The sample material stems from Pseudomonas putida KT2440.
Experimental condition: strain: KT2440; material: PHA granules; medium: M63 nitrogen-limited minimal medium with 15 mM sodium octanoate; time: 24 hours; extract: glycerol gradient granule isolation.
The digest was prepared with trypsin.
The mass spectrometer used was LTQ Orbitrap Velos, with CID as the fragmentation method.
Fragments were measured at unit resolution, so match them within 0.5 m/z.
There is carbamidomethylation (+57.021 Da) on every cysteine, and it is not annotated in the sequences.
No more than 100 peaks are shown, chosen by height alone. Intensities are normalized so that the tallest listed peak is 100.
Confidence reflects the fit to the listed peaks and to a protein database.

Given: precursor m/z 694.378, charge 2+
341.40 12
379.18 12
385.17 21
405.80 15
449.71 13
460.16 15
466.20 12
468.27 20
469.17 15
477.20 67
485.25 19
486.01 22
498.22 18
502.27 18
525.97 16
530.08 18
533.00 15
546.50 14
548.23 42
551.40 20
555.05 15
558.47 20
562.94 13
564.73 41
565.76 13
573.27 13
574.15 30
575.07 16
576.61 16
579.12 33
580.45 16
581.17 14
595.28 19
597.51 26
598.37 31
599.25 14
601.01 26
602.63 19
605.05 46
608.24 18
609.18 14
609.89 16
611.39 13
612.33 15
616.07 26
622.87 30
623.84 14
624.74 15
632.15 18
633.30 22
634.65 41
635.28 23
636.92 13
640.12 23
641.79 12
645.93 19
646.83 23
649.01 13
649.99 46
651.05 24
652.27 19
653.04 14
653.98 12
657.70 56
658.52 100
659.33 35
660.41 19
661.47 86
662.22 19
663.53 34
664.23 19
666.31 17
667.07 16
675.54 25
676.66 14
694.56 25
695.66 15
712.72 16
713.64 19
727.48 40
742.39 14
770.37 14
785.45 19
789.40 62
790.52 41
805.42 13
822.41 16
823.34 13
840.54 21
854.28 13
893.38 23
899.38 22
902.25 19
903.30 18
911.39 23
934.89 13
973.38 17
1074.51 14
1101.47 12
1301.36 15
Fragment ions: y4-NH3 (460.16) | b5-H2O (468.27) | y4 (477.20) | y5 (548.23) | y11(2+) (573.27) | y6 (661.47) | b7 (727.48) | y7 (789.40) | b8-H2O (822.41) | b8 (840.54) | y10 (1074.51)
Sequence: EIATAIQLANTSR
Posterior probability: 0.99
Runners-up: none
Mods: none
Explained intensity: 18%
Bonds covered: 6 of 12
Species: Pseudomonas putida
Precursor neutral mass: 1386.741 Da